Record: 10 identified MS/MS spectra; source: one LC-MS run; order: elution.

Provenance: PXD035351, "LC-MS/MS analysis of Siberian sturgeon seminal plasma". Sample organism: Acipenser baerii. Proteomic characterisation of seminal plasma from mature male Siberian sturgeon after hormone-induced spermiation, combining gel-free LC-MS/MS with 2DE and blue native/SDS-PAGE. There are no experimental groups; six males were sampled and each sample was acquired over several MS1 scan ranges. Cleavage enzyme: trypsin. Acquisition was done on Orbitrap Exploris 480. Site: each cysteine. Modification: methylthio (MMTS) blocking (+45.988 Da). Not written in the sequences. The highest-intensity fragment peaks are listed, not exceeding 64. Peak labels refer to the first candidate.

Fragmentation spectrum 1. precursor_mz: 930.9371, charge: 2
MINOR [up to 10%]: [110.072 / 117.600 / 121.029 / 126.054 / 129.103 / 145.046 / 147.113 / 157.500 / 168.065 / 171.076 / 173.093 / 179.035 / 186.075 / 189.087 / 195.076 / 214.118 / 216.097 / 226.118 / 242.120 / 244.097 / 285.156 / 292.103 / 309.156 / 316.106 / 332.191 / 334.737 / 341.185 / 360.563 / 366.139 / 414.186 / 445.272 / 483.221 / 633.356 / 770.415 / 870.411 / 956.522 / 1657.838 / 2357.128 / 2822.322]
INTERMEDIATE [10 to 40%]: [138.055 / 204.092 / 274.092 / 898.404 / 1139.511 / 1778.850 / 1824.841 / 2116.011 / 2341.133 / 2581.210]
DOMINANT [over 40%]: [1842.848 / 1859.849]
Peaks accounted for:
147.113,y1 +K
332.191,y3 +QG
445.272,y4 +L
633.356,y6 +ST
770.415,y7 +H
129.103,y1-H2O
110.072,immonium H
Potential peptides:
#1 QM[+15.9949]DQTTQEIHSTLQGK - 90%
Monoisotopic mass: 1859.8683 Da; From protein: Apolipoprotein Eb-like (apoeb, A0AAD8FRY3)

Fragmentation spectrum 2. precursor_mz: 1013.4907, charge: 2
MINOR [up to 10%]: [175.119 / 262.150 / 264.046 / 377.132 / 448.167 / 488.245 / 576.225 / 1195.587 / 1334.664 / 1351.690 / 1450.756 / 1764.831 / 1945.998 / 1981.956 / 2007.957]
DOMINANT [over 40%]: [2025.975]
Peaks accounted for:
175.119,y1 +R
262.150,y2 +S
488.245,y4 +PE
1351.690,y12
1450.756,y13 +V
264.046,b2 +CN
377.132,b3 +L
448.167,b4 +A
576.225,b5 +Q
1764.831,b16
1334.664,y12-NH3
2025.975,precursor
Potential peptides:
#1 CNLAQVPAHAVMTRPESR - 90%
Monoisotopic mass: 2024.9707 Da

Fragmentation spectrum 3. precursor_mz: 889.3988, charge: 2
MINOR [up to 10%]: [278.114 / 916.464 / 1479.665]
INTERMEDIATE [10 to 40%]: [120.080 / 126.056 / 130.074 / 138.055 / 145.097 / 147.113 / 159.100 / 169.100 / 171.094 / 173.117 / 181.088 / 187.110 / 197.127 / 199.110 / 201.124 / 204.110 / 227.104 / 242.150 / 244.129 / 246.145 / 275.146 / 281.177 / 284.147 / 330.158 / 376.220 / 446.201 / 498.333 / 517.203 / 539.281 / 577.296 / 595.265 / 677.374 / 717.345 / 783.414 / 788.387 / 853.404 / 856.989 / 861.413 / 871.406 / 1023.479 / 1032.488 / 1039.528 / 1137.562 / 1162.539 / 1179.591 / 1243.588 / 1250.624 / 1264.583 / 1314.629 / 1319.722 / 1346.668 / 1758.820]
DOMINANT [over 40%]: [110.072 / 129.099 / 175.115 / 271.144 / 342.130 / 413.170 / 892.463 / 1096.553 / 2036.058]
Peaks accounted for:
677.374,y6
892.463,y8 +SQ
1039.528,y9 +F
1096.553,y10 +G
1243.588,y11 +M[+15.9949]
1314.629,y12 +A
1179.591,y11-CH4SO
1250.624,y12-CH4SO
517.203,b5-H2O
120.080,immonium F
Potential peptides:
#1 EGYNAM[+15.9949]GFSQGGQFLR - 90%
Monoisotopic mass: 1776.7890 Da

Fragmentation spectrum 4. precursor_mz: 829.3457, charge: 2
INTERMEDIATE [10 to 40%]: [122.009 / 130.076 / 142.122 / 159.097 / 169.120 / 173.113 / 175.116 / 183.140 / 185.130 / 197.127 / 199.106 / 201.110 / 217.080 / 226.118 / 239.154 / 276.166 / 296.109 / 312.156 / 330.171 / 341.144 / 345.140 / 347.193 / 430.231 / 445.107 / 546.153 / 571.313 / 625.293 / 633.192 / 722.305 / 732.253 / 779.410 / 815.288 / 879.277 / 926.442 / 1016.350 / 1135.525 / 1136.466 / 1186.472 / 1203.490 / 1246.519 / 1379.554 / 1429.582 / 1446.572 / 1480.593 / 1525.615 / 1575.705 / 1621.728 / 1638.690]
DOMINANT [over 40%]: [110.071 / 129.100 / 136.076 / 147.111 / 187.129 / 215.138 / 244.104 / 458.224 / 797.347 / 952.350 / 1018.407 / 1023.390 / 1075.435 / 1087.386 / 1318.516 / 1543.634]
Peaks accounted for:
147.111,y1 +K
296.109,y2 +C
445.107,y3 +C
546.153,y4 +T
633.192,y5 +S
732.253,y6 +V
879.277,y7 +M[+15.9949]
1016.350,y8 +H
1087.386,y9 +A
215.138,b2 +IT
330.171,b3 +D
458.224,b4 +Q
571.313,b5 +I
779.410,b7 +AH
926.442,b8 +M[+15.9949]
815.288,y7-CH4SO
952.350,y8-CH4SO
1023.390,y9-CH4SO
1136.466,y10-CH4SO
1379.554,y12-CH4SO
197.127,b2-H2O
312.156,b3-H2O
430.231,a4
797.347,precursor-CH4SO++
345.140,int TDQ
110.071,immonium H
Potential peptides:
#1 ITDQIAHM[+15.9949]VSTCCK - 99%
Monoisotopic mass: 1656.6802 Da
Probable co-eluting peptide: LPQDQGPCFGYETR (2+, m/z 828.86): y2 276.166, y5 625.293, y8 1018.407, y9 1075.435, y10 1203.490, y11 1318.516, y12 1446.572, y13 1543.634

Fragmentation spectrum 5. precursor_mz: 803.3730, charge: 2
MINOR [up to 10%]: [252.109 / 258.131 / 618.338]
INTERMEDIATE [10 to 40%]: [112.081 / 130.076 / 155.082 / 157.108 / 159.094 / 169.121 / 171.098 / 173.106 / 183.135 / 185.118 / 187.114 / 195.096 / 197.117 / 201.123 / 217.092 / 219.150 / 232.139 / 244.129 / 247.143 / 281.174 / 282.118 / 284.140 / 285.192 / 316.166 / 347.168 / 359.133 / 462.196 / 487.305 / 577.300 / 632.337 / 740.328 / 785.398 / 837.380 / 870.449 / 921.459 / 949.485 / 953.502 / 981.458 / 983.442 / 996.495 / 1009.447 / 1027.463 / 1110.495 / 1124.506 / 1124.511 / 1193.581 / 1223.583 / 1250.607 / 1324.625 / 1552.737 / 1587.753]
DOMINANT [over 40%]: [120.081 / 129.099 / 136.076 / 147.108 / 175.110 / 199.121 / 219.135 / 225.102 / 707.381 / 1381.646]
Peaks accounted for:
632.337,y6
1009.447,y9 +LCD
1110.495,y10 +T
1223.583,y11 +L
1324.625,y12 +T
1381.646,y13 +G
282.118,b3 +SHG
157.108,y1-H2O
Potential peptides:
#1 SHGTLTLCDLAGSER - 90%
Monoisotopic mass: 1604.7287 Da

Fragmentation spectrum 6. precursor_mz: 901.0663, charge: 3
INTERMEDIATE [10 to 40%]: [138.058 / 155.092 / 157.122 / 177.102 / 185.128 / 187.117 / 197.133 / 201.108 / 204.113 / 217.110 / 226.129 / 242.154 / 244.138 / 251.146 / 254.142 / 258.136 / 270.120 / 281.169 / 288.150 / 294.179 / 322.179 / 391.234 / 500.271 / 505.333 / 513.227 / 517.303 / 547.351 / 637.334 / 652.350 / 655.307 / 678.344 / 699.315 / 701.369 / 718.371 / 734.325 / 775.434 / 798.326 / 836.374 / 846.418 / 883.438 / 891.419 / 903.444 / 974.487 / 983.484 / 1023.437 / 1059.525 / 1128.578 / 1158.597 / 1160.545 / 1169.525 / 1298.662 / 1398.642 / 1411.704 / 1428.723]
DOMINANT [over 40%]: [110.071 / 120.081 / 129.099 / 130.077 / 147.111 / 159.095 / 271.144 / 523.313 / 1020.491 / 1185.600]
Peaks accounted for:
147.111,y1 +K
294.179,y2 +F
391.234,y3 +P
652.350,y5 +FN
846.418,y7 +GH
903.444,y8 +G
974.487,y9 +A
1160.545,y11 +DA
185.128,b2 +AI
701.369,b6
1020.491,b9 +FGD
110.071,immonium H
120.081,immonium F
Potential peptides:
#1 AIHIHEFGDLSDGCDAAGGHFNPFK - 90%
Monoisotopic mass: 2700.1849 Da; From protein: Superoxide dismutase [Cu-Zn] (EOD39_1855, A0A444U721)

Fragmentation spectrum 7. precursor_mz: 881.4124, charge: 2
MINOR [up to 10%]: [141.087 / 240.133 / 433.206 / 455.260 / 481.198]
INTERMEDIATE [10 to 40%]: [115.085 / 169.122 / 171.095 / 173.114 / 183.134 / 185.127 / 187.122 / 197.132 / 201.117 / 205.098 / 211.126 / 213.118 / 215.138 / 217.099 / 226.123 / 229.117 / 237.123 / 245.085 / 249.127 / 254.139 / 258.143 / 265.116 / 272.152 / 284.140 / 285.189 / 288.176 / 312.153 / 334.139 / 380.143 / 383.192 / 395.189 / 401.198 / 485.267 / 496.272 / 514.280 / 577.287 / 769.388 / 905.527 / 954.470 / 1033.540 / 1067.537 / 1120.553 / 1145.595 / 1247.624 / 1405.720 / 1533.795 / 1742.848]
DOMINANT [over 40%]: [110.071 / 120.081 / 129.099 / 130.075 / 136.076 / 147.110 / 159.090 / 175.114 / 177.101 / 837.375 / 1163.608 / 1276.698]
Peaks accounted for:
147.110,y1 +K
769.388,y7
954.470,y9 +GQ
1067.537,y10 +L
265.116,b2 +TY
380.143,b3 +D
237.123,a2
136.076,immonium Y
159.090,immonium W
Potential peptides:
#1 TYDEWLGQGYMASLK - 90%
Monoisotopic mass: 1760.8080 Da

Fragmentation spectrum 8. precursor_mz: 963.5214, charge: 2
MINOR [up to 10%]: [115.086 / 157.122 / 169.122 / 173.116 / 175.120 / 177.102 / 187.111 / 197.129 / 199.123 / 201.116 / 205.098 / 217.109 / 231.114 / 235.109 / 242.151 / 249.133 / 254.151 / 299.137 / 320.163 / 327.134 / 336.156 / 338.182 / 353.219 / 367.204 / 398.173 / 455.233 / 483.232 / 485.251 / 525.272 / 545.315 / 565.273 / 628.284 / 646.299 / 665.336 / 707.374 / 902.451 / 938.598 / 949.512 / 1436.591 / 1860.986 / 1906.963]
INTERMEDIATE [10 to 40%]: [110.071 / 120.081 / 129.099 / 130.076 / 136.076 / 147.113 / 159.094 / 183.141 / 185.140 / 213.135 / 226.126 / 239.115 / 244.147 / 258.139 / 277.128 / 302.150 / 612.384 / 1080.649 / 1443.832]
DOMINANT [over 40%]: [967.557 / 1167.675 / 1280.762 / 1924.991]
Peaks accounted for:
147.113,y1 +K
967.557,y8
1080.649,y9 +L
1167.675,y10 +S
1280.762,y11 +L
1443.832,y12 +Y
320.163,b3 +FTA
483.232,b4 +Y
646.299,b5 +Y
231.114,b2-H2O
302.150,b3-H2O
628.284,b5-H2O
455.233,a4
197.129,int VP
235.109,int AY
327.134,int YY
336.156,int TAY
398.173,int AYY
120.081,immonium F
136.076,immonium Y
Potential peptides:
#1 FTAYYLSLPEELRVPK - 90%
Monoisotopic mass: 1925.0299 Da; From protein: Asparagine synthetase [glutamine-hydrolyzing] (AOXY_G5609, A0AAD8GEZ4)

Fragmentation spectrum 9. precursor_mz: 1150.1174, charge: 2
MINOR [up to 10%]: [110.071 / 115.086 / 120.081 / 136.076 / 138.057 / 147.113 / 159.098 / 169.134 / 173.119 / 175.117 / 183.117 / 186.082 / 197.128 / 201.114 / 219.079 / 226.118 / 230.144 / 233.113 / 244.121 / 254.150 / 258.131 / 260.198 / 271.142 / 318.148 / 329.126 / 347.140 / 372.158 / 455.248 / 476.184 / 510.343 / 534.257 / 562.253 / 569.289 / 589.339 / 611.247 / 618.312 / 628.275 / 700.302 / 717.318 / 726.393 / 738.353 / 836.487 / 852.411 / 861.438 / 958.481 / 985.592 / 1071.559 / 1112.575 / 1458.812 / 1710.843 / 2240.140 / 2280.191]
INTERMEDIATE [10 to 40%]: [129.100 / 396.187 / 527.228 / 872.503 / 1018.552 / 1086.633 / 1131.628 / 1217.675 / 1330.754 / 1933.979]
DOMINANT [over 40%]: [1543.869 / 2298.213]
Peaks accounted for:
175.117,y1 +R
1018.552,y10
1131.628,y11 +I
1543.869,y15
836.487,y16++ +K
396.187,b4
527.228,b5 +M
628.275,b6 +T
611.247,b6-NH3
738.353,b7-H2O
254.150,a3
329.126,int NMT-H2O
347.140,int NMT
Potential peptides:
#1 [-17.0265]-QVANMTKPTTIISVAGDTVTLR - 90%
Monoisotopic mass: 2298.2253 Da; From protein: Fatty acid-binding protein, heart (EOD39_16569, A0A444V5K4)

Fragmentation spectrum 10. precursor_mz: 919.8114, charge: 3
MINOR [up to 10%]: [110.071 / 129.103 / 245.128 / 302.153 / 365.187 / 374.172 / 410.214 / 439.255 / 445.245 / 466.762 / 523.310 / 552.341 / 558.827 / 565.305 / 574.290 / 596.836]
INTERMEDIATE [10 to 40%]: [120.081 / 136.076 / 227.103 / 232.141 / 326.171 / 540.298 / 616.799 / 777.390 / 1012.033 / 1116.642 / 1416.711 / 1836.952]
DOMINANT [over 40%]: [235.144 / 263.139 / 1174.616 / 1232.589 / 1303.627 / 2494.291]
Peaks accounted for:
232.141,y2 +GR
574.290,y5 +LND
1232.589,y11
616.799,y11++
1303.627,y12 +A
1416.711,y13 +L
777.390,y14++ +H
1012.033,y19++
1174.616,y22++ +PEV
263.139,b2 +YV
245.128,b2-H2O
235.144,a2
227.103,int PE
326.171,int PEV
374.172,int FPE
439.255,int PEVL
552.341,int PEVLL
110.071,immonium H
120.081,immonium F
136.076,immonium Y
Potential peptides:
#1 YVFPEVLLSGVHLAPGEFEVLNDGR - 90%
Monoisotopic mass: 2756.4174 Da; From protein: Pantetheinase-like (VNN1, A0AAD8GAN6)